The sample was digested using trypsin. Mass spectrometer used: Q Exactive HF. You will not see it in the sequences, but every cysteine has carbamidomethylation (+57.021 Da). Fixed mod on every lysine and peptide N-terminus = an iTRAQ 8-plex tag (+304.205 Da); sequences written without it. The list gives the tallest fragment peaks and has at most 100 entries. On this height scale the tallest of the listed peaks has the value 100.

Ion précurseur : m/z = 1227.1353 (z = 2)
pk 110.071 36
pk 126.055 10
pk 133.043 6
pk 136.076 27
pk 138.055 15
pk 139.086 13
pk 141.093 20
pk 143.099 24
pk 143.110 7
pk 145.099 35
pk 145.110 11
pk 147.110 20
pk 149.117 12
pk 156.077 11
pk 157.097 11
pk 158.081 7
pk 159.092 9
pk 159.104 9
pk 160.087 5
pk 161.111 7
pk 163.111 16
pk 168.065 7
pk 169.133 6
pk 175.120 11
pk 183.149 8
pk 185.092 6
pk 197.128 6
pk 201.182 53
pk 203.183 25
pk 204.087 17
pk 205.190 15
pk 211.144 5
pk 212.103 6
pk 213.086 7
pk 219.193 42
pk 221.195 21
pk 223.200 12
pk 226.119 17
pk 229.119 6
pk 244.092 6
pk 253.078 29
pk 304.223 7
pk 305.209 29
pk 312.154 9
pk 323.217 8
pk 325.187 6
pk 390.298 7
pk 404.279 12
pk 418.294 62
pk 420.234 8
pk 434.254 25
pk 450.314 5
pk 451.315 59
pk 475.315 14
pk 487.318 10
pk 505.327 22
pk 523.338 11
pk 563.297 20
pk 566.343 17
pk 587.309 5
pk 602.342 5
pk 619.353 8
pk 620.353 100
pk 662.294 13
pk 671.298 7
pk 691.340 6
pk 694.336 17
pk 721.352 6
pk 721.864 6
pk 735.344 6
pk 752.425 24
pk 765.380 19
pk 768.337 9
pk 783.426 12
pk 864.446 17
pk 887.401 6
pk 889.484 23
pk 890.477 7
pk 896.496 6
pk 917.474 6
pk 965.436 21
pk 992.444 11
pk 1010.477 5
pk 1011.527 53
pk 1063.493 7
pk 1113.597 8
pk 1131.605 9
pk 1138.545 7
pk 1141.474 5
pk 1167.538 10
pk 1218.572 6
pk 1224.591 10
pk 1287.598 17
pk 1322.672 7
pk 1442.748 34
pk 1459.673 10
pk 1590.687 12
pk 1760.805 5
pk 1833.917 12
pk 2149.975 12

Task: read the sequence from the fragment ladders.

The precursor, m/z 1227.1353 with charge state 2+, has neutral mass 2452.256 Da.

y-ion ladder, read starting at the C-terminus, from H2O plus a proton (19.018):
y1 451.315: +432.297 = K(+304.21)
y2 566.343: +115.028 = D
y3 752.425: +186.082 = W
y4 889.484: +137.059 = H
y6 1131.605: +242.121 = a gap that could be E + L/I, or N + Q
y? 1442.748: +311.143 = unidentified residues
y? 1833.917: +391.169 = unidentified residues
Delta (MH+ - last y): 619.35 = a gap that could be E + W, after taking off the terminal +304.21

From the N-terminus, the b series, with one proton (1.007) as its origin:
b1 418.294: +417.287 = L/I with the terminal +304.21
b2 505.327: +87.033 = S
b3 620.353: +115.026 = tentatively D
b4 783.426: +163.073 = Y
b5 896.496: +113.070 = L/I
b6 1011.527: +115.031 = D
b? 1322.672: +311.145 = unidentified residues

So far the sequence reads LS[115.026 Da]YLD[311.145 Da][242.121 Da]HWDK, with masses in place of the unread parts. L stands for leucine or isoleucine, which have the same mass.

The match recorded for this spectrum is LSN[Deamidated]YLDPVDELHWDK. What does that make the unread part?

115.026 = N[Deamidated] (calculated 115.027)
311.145 = PVD (calculated 311.148)
242.121 = EL (calculated 242.127)
The whole peptide comes to 2452.274 Da, against 2452.256 measured.

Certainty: 0.99
Fragment assignments: 110.071 Imm-H; 136.076 Imm-Y; 159.092 Imm-W; 305.209 cleaved tag; 312.154 internal DPV; 390.298 a1; 418.294 b1; 451.315 y1; 487.318 b2-H2O; 505.327 b2; 566.343 y2; 602.342 b3-H2O; 620.353 b3; 691.340 internal PVDELH; 752.425 y3; 783.426 b4; 889.484 y4; 896.496 b5; 917.474 y12(2+); 1011.527 b6; 1113.597 y6-H2O; 1131.605 y6; 1322.672 b9; 1442.748 y9; 1833.917 y12